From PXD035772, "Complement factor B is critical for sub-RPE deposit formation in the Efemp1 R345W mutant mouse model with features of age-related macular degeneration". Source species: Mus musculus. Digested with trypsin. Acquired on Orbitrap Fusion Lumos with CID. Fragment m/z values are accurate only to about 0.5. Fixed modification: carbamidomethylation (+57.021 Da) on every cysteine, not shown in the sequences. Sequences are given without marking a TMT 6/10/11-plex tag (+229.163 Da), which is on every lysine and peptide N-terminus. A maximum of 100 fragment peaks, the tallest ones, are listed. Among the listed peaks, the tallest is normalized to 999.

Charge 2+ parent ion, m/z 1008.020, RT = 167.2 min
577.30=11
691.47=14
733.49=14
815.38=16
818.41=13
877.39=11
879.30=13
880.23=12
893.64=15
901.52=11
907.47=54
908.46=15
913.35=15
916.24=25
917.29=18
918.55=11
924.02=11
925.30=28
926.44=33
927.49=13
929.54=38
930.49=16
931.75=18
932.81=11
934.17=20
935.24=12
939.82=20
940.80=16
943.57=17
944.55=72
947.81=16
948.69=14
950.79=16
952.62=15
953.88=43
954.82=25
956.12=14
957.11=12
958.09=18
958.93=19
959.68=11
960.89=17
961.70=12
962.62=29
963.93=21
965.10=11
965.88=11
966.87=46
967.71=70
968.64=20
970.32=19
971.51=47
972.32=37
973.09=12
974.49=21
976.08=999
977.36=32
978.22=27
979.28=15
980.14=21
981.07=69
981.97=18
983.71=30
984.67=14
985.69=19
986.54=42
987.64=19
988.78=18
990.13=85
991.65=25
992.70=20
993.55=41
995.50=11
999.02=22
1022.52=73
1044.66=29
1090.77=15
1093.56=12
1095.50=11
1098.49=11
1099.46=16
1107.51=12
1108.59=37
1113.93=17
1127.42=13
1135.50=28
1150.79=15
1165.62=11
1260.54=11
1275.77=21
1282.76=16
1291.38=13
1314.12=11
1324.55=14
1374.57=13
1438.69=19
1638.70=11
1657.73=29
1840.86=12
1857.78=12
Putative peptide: FSINTDDIM[Oxidation]GTSLTVR (99%)
Modified residues: oxidation on M9 | Monoisotopic mass: 2014.0244 Da | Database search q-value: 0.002 | Protein: Alpha-2-macroglobulin-P (A2m, Q6GQT1) | Observed mass: 2014.025 Da | Residues the ladder does not order: F1-D6, M9-R16
What each peak is:
993.55 → y9
1108.59 → y10
907.47 → b6
1022.52 → b7
1135.50 → b8
999.02 → parent-H2O^2
908.46 → b6 M+1